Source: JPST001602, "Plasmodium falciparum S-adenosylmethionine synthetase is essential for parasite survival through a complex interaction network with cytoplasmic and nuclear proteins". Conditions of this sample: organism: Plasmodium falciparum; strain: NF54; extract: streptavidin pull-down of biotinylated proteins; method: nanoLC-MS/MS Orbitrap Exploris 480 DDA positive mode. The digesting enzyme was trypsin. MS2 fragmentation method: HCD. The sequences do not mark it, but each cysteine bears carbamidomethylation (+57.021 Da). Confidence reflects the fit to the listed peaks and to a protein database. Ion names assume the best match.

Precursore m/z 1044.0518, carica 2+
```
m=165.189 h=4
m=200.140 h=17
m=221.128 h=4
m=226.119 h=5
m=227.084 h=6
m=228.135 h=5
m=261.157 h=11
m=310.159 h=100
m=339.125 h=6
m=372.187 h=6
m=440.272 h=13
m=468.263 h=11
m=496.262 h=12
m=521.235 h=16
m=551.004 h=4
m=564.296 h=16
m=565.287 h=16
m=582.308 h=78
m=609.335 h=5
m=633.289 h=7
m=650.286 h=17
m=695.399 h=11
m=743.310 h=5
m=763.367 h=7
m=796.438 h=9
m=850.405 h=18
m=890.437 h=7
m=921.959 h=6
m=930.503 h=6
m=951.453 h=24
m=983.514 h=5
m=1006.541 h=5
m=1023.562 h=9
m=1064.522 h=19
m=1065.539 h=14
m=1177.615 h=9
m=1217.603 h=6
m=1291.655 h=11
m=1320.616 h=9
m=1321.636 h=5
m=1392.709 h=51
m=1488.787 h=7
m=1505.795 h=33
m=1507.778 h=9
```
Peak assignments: 582.308 b3, 1392.709 y12, 1505.795 y13, 951.453 y8, 1064.522 y9, 850.405 y7, 200.140 a2, 650.286 y5, 565.287 b3-NH3, 564.296 b3-H2O, 521.235 y4, 440.272 internal LK[Biotin]-CO, 261.157 y2, 468.263 internal LK[Biotin], 695.399 b4, 1291.655 y11, 1177.615 y10, 1023.562 b7, 796.438 b5, 763.367 y6, 1488.787 y13-NH3, 921.959 y14-NH3++, 372.187 y3-H2O, 930.503 y14++, 1006.541 b7-NH3, 228.135 b2
Call: NLK[Biotin]ITNLLTSIEMENK
Posterior probability: 0.90
Next best: none close
Formula: C90H155N23O29S2 | Calculated monoisotopic mass: 2086.0802 Da | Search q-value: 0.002 | Neutral mass: 2086.089 Da